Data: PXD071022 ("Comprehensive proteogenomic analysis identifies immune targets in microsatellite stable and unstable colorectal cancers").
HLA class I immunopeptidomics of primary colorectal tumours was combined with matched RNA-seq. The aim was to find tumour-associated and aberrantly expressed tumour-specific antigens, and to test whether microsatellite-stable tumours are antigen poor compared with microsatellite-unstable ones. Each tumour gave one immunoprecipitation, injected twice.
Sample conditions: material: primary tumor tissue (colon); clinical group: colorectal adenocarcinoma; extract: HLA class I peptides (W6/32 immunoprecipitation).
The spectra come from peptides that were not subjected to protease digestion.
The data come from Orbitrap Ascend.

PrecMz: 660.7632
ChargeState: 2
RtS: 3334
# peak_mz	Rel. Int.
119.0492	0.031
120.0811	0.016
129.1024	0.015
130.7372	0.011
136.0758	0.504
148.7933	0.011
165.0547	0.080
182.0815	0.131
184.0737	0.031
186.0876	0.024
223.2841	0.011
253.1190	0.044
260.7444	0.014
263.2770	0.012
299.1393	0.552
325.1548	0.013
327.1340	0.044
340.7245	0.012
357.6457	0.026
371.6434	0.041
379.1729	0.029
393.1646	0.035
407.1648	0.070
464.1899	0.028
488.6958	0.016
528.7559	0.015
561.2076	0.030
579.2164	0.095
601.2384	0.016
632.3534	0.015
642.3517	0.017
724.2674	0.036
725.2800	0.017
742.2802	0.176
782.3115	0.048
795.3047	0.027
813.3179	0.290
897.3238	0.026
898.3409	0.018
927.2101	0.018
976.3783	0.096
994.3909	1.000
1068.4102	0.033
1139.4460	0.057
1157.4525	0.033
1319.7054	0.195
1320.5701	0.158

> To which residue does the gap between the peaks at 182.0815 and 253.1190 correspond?
The spacing of 71.0375 matches alanine (A), whose residue mass is 71.0371.

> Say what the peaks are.
182.0815 = y1 +Y, 253.1190 = y2 +A, 782.3115 = y7, 994.3909 = y9 +PD, 1157.4525 = y10 +Y, 327.1340 = b2 +YY, 1068.4102 = b9, 1139.4460 = b10 +A, 976.3783 = y9-H2O, 488.6958 = y9-H2O²⁺, 299.1393 = a2, 407.1648 = int. PDGH, 464.1899 = int. PDGHG, 579.2164 = int. PDGHGD, 136.0758 = imm Y

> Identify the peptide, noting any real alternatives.
YYPDGHGDYAY
Confidence: 0.99
Not ruled out: none in contention

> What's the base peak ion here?
What appears at m/z 994.3909 is y9, namely the last 9 residues (PDGHGDYAY), charge 1+.

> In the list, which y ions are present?
y1, y2, y7, y9 and y10.

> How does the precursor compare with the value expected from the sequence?
m/z (calc) = 660.7620; error = +1.8 ppm.